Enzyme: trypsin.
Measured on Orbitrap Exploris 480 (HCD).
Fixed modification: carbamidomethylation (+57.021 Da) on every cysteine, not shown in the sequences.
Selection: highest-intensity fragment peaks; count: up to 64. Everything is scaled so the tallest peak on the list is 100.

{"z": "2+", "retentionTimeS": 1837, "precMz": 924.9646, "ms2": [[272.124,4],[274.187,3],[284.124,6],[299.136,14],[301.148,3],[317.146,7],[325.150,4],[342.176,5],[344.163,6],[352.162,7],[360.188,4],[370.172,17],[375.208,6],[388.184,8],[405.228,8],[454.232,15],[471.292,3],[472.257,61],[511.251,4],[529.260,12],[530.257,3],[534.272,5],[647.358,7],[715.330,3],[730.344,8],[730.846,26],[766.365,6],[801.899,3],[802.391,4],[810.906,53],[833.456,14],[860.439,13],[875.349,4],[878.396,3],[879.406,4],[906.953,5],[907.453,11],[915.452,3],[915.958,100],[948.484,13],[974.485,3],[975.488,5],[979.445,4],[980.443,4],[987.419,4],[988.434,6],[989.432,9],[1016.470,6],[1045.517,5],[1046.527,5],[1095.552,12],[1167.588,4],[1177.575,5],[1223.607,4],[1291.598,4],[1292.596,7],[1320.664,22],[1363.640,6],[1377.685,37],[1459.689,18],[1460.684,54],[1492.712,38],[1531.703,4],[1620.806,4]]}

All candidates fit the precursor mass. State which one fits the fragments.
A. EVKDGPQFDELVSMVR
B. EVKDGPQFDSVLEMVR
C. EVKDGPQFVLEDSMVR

It is B, EVKDGPQFDSVLEMVR.

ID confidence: almost certain, 99%
Fragment assignments:
274.187: y2
405.228: y3
534.272: y4
647.358: y5
833.456: y7
948.484: y8
1095.552: y9
1223.607: y10
1320.664: y11
1377.685: y12
1492.712: y13
1620.806: y14
810.906: y14++
860.439: y15++
529.260: b5
1016.470: b9
801.899: y14-H2O++
802.391: y14-NH3++
454.232: b4-H2O
511.251: b5-H2O
915.958: prec-H2O++
301.148: KDG internal
Probably co-isolated: ASGTAPADMACDLLPPMK, charge 2, m/z 923.43; its peaks: b4 317.146, y3 375.208, b5 388.184, y4 472.257